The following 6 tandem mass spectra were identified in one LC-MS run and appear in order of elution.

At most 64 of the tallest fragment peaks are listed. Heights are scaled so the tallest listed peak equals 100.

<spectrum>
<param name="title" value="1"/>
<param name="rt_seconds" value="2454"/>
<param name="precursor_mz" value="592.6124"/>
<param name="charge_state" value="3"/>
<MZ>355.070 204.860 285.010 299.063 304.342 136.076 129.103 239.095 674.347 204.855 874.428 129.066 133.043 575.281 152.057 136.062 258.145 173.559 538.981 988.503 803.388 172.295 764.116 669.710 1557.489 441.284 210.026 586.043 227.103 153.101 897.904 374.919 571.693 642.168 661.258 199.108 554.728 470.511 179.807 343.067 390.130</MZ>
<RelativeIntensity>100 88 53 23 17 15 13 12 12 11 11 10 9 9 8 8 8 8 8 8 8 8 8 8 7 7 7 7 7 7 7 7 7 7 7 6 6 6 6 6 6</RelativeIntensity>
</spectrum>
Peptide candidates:
- QKC(cam)DELQAEVDNAQK (very likely, 90%)
Peaks accounted for: 129.103 = y1-H2O, 133.043 = immonium C(cam), 258.145 = y2-NH3, 575.281 = y5, 661.258 = b5, 674.347 = y6, 803.388 = y7, 874.428 = y8

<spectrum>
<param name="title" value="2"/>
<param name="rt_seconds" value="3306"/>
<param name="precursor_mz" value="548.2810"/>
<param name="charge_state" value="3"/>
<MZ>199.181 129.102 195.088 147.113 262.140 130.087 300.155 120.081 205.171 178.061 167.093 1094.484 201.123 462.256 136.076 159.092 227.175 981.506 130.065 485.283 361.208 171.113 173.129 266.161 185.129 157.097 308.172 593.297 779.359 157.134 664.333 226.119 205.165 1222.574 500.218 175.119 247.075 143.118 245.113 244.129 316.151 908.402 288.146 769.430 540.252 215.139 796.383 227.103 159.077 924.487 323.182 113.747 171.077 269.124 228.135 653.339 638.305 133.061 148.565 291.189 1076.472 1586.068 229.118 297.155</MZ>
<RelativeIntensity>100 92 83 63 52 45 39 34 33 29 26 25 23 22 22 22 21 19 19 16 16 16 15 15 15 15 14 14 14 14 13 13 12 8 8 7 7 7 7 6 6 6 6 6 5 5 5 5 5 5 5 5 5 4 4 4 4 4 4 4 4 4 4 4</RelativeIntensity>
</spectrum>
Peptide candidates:
- LLGHKWEDAMTVDK (near certain, 99%)
Peaks accounted for: 129.102 = y1-H2O, 130.087 = y1-NH3, 147.113 = y1, 159.092 = immonium W, 199.181 = a2, 227.175 = b2, 244.129 = y2-H2O, 245.113 = y2-NH3, 262.140 = y2, 288.146 = y5-H2O^2+, 297.155 = y5^2+, 308.172 = internal LGH, 316.151 = internal TVD, 323.182 = internal GHK, 361.208 = y3, 462.256 = y4, 593.297 = y5, 664.333 = y6, 779.359 = y7, 908.402 = y8, 1076.472 = y9-H2O, 1094.484 = y9, 1222.574 = y10

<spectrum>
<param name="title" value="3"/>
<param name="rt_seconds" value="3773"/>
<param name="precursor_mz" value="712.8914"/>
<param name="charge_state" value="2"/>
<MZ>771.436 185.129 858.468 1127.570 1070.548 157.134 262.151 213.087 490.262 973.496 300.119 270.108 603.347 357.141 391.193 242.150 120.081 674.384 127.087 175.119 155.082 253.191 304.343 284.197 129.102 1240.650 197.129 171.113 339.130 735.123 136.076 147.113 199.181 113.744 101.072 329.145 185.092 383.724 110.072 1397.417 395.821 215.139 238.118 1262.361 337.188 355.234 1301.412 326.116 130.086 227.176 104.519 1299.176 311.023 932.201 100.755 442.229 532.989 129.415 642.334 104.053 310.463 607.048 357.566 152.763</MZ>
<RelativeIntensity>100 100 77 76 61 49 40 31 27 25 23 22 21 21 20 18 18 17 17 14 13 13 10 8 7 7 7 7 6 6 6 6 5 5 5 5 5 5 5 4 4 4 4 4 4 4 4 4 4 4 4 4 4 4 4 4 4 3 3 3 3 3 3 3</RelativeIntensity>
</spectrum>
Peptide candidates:
- LALGPDSPAIVESR (near certain, 99%)
Peaks accounted for: 127.087 = internal GP-CO, 155.082 = internal GP, 157.134 = a2, 171.113 = internal LG, 175.119 = y1, 185.092 = internal SP, 185.129 = b2, 213.087 = internal PD, 242.150 = internal ALG, 262.151 = y2, 270.108 = internal GPD, 284.197 = internal AIV, 300.119 = internal PDS, 355.234 = b4, 357.141 = internal GPDS, 391.193 = y3, 490.262 = y4, 603.347 = y5, 674.384 = y6, 771.436 = y7, 858.468 = y8, 973.496 = y9, 1070.548 = y10, 1127.570 = y11, 1240.650 = y12

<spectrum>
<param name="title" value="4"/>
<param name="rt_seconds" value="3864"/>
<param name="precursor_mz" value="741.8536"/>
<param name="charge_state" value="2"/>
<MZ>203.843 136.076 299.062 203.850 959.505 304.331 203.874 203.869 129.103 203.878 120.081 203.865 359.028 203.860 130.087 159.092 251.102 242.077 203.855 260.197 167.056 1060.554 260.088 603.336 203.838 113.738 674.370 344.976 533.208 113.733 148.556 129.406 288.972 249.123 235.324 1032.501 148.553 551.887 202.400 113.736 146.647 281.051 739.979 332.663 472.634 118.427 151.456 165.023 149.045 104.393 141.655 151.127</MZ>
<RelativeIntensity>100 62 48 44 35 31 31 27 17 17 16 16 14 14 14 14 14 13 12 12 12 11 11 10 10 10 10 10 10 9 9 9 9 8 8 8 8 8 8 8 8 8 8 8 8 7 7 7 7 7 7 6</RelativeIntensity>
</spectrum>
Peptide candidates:
- GSDYTGDIAIDDIK (very likely, 90%)
Peaks accounted for: 129.103 = y1-H2O, 130.087 = y1-NH3, 136.076 = immonium Y, 242.077 = b3-H2O, 260.088 = b3, 260.197 = y2, 603.336 = y5, 674.370 = y6, 959.505 = y9, 1060.554 = y10

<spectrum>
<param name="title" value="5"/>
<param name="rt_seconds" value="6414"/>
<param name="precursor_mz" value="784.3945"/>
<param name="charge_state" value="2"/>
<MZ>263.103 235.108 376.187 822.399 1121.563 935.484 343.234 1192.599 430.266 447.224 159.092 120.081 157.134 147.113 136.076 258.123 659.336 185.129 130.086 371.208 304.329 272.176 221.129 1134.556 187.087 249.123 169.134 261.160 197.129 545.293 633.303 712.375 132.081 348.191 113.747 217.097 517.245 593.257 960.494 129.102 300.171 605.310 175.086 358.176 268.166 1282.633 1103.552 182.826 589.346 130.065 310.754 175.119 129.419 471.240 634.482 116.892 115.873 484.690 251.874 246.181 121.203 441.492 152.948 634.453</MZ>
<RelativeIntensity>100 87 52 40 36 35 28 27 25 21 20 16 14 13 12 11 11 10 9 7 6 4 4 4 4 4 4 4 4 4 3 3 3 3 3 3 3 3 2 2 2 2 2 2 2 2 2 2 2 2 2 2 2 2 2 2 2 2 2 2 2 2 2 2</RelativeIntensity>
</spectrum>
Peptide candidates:
- DFLAWLYNDSPVK (near certain, 99%)
Peaks accounted for: 120.081 = immonium F, 129.102 = y1-H2O, 130.086 = y1-NH3, 136.076 = immonium Y, 147.113 = y1, 157.134 = internal LA-CO, 159.092 = immonium W, 169.134 = internal PV-CO, 185.129 = internal LA, 197.129 = internal PV, 235.108 = a2, 246.181 = y2, 258.123 = internal AW, 261.160 = internal FL, 263.103 = b2, 272.176 = internal WL-CO, 300.171 = internal WL, 343.234 = y3, 348.191 = a3, 358.176 = b3-H2O, 371.208 = internal LAW, 376.187 = b3, 430.266 = y4, 447.224 = b4, 545.293 = y5, 605.310 = a5, 633.303 = b5, 659.336 = y6, 822.399 = y7, 935.484 = y8, 1103.552 = y9-H2O, 1121.563 = y9, 1192.599 = y10

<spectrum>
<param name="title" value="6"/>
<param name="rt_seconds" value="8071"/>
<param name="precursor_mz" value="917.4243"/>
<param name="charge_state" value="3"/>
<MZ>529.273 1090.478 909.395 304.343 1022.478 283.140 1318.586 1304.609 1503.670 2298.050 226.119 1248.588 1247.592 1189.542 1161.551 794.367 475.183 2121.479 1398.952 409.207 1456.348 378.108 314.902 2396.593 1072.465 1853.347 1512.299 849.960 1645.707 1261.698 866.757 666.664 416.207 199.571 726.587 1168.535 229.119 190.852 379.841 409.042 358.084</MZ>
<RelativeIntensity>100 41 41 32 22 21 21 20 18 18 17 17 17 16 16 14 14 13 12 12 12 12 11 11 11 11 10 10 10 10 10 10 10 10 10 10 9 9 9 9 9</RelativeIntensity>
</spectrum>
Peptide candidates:
- RTVGDPFDDSVEQGPQIDQEQFDK (very likely, 90%)
Peaks accounted for: 226.119 = internal PQ, 229.119 = internal VE, 283.140 = internal QGP, 409.207 = y3, 475.183 = internal DPFD, 529.273 = b5, 794.367 = y6, 909.395 = y7, 1022.478 = y8, 1072.465 = b10-H2O, 1090.478 = b10, 1161.551 = a11, 1189.542 = b11, 1247.592 = y10, 1248.588 = y10 isotope, 1304.609 = y11, 1318.586 = b12, 1503.670 = b14

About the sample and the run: Protein digestion was performed with trypsin. Instrument of acquisition: Q Exactive.